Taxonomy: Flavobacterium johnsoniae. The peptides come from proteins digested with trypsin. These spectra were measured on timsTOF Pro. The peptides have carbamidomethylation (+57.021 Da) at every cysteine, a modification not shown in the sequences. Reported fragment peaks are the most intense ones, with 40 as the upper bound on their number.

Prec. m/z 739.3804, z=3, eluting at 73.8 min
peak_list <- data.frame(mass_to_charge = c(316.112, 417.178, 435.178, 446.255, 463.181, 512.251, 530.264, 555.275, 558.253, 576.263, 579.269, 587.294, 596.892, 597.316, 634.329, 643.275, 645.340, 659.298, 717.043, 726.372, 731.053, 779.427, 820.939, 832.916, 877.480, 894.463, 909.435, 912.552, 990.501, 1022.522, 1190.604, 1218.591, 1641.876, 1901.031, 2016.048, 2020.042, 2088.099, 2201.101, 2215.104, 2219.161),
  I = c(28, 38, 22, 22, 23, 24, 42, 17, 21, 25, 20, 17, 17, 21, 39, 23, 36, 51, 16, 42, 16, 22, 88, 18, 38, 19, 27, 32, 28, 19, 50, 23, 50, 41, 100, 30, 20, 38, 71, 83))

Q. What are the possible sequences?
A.
  EADFITLHVPAQDGYIIGEK | confident, 99%

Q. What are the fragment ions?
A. b3 316.11 | y4 446.26 | b4 463.18 | b5-H2O 558.25 | b5 576.26 | y11-NH3++ 587.29 | y12++ 645.34 | b6-H2O 659.30 | y7 779.43 | y15++ 820.94 | y16++ 877.48 | y8 894.46 | b8-H2O 909.44 | y9 1022.52 | y11 1190.60 | y17 1901.03 | y18 2016.05

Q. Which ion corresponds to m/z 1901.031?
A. The signal at m/z 1901.031 is annotated y17: the last 17 residues (FITLHVPAQDGYIIGEK), charge 1+.

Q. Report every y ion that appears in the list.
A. y4, y7, y8, y9, y11, y12, y15, y16, y17 and y18.

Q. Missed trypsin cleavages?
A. No.